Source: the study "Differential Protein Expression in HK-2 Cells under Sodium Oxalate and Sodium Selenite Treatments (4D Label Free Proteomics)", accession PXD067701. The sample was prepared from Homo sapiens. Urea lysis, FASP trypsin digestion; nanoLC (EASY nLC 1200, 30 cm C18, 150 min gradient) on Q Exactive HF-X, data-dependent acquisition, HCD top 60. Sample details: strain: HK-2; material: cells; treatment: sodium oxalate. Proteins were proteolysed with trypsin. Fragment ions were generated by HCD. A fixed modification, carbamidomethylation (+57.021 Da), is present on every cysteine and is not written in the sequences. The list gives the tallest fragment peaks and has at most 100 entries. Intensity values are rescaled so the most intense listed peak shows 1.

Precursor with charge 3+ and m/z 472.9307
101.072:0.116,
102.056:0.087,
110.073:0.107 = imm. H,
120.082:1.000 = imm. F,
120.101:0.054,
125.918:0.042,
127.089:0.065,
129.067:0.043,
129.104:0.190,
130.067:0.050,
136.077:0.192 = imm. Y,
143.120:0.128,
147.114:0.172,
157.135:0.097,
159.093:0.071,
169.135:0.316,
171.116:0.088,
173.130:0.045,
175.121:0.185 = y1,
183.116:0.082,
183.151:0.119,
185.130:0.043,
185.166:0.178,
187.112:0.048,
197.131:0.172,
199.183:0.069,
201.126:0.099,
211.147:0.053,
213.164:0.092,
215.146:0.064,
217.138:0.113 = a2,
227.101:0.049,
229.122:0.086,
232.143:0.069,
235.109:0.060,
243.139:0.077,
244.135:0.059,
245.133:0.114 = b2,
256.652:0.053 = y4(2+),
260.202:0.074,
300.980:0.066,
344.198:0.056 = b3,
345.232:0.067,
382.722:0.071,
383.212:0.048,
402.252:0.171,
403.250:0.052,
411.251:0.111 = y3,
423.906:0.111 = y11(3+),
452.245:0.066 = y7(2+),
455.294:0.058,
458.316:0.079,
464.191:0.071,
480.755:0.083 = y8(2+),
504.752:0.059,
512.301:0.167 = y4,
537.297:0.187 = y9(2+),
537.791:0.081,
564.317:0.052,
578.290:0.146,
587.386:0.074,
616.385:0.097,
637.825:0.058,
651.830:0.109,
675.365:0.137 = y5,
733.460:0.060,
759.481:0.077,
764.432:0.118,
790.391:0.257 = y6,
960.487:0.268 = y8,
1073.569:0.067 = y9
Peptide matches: {"FPVLGIDYTHVR": 0.90}
Share of listed intensity explained: 41%; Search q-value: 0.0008; From protein: Sodium/hydrogen exchanger 1 (SLC9A1, P19634); Location: 89-100; Species: Homo sapiens; Order not fixed by the main ion series: H10-V11